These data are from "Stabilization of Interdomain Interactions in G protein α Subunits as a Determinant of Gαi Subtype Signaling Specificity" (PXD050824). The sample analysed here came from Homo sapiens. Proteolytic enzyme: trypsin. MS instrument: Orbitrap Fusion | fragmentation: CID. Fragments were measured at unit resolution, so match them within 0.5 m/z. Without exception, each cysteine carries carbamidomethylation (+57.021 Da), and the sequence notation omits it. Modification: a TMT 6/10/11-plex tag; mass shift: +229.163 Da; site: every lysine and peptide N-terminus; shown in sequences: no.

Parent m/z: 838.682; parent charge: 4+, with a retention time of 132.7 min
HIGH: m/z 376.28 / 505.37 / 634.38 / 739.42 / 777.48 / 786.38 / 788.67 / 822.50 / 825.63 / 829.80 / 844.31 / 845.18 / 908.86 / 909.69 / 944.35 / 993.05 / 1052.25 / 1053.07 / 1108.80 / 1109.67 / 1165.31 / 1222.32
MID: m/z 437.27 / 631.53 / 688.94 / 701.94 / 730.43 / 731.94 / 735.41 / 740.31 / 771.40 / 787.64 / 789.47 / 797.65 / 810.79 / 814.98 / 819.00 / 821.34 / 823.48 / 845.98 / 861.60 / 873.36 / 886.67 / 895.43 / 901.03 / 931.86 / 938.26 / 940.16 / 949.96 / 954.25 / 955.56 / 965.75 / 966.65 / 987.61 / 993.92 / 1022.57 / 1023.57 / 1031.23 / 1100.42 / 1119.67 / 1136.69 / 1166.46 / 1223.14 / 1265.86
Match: IRQEDENFNSLLQNGDILNSSTEEK
Chance of being right: 99%
Mods: only the fixed ones | Share of listed intensity explained: 39% | Bonds covered: 14 of 24 | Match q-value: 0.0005 | Species: Homo sapiens
Peaks accounted for: 376.28 = y1, 505.37 = y2, 631.53 = b8++, 634.38 = y3, 731.94 = b10++, 735.41 = y4, 788.67 = b11++, 822.50 = y5, 823.48 = y5 iso1, 845.18 = b12++, 908.86 = b13++, 1023.57 = y7, 1052.25 = b16++, 1108.80 = b17++, 1136.69 = y8, 1165.31 = b18++, 1222.32 = b19++, 1265.86 = b20++